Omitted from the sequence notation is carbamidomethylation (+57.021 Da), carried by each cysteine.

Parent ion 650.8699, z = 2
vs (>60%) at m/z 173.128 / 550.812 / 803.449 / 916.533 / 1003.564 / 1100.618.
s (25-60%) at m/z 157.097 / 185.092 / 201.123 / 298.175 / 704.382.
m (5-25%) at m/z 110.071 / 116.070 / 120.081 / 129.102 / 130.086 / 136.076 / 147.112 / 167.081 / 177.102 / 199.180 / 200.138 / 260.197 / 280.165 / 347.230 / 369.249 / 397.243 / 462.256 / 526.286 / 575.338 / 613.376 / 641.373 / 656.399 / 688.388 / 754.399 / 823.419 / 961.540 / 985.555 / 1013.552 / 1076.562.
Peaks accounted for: 147.112 y(1) +K, 260.197 y(2) +L, 347.230 y(3) +S, 462.256 y(4) +D, 575.338 y(5) +L, 704.382 y(6) +E, 803.449 y(7) +V, 916.533 y(8) +I, 1003.564 y(9) +S, 1100.618 y(10) +P, 550.812 y(10)²⁺, 201.123 b(2) +SI, 298.175 b(3) +P, 129.102 y(1)-H2O, 130.086 y(1)-NH3, 985.555 y(9)-H2O, 280.165 b(3)-H2O, 173.128 a(2), 157.097 PS-CO internal, 167.081 PS-H2O internal, 185.092 PS internal, 397.243 PSIV internal, 526.286 PSIVE internal
Best hit: SIPSIVELDSLK
ID confidence: 99%
Explained intensity: 84%; Bonds covered: 10 of 11; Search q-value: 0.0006

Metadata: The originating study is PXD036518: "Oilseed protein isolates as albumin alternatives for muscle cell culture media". Alkaline extraction (pH 12.5), acid precipitation (pH 4.5), resolubilization at pH 7.2, 3 kDa ultrafiltration; DTT/IAA, S-trap trypsin digestion; nanoLC C18 100-min gradient, Orbitrap Exploris 480 DDA. The sample: organism: Brassica napus; material: rapeseed protein isolate; extract: alkaline extraction, acid precipitation, soluble at pH 7.2, ultrafiltration 3 kDa. Enzyme used for proteolysis: trypsin. The mass spectrometer used was Orbitrap Exploris 480, with HCD as the fragmentation method.